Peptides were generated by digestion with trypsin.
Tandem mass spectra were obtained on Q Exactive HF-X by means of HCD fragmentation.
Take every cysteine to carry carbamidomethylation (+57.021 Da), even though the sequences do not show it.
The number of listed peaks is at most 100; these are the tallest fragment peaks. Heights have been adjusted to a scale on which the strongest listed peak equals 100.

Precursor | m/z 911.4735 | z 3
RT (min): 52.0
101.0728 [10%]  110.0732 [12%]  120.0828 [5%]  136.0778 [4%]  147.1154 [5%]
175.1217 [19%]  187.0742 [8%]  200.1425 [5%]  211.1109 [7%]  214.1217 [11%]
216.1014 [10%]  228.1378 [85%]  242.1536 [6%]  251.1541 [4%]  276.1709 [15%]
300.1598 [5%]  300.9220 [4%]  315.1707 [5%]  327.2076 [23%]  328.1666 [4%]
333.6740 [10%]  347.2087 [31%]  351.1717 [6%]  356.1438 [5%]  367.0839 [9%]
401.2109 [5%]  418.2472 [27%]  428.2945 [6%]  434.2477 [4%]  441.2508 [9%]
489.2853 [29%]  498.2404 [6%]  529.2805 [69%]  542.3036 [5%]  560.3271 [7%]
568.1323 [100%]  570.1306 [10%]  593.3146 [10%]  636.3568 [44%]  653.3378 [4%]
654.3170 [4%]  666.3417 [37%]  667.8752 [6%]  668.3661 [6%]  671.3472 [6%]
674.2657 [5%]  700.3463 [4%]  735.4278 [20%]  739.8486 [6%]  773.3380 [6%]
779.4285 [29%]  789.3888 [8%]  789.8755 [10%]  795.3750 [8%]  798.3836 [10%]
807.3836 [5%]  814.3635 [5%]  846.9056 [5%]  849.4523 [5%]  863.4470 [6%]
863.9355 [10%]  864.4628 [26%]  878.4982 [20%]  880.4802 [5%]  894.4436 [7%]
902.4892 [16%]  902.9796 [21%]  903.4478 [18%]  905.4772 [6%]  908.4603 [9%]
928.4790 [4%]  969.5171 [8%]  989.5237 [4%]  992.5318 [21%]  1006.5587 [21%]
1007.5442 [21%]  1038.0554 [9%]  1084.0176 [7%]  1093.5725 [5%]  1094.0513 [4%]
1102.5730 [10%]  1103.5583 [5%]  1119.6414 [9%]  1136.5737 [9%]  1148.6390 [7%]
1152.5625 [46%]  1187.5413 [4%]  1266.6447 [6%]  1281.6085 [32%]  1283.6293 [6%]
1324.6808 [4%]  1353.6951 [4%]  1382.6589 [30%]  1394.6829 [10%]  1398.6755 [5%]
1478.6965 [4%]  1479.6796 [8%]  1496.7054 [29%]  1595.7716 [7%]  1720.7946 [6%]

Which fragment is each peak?
101.0728 (immonium Q), 110.0732 (immonium H), 120.0828 (immonium F), 175.1217 (y1+), 187.0742 (b2+), 300.1598 (b3+), 333.6740 (y5++), 401.2109 (b4+), 529.2805 (y4+), 560.3271 (y9++), 666.3417 (y5+), 667.8752 (y11++), 779.4285 (y6+), 795.3750 (b7+), 798.3836 (b14-H2O++), 807.3836 (b14++), 849.4523 (y21+++), 863.4470 (y14++), 863.9355 (b15++), 878.4982 (y7+), 905.4772 (precursor-H2O+++), 908.4603 (b8+), 969.5171 (y16++), 989.5237 (b9-H2O+), 1006.5587 (y8+), 1038.0554 (y17++), 1093.5725 (y18-NH3++), 1094.0513 (b19-NH3++), 1102.5730 (b19++), 1119.6414 (y9+), 1136.5737 (b10+), 1398.6755 (b12+), 1595.7716 (b14-H2O+)

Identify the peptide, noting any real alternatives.
GELTEQHLVEFDSQLQVLHPQER, firm
Likely also present: INVNTECQEVFAAATR (2+), giving 228.1378 (b2+), 276.1709 (y2+), 327.2076 (b3+), 347.2087 (y3+), 418.2472 (y4+), 441.2508 (b4+), 489.2853 (y5+), 542.3036 (b5+), 636.3568 (y6+), 671.3472 (b6+), 735.4278 (y7+), 992.5318 (y9+), 1152.5625 (y10+), 1281.6085 (y11+), 1382.6589 (y12+), 1496.7054 (y13+)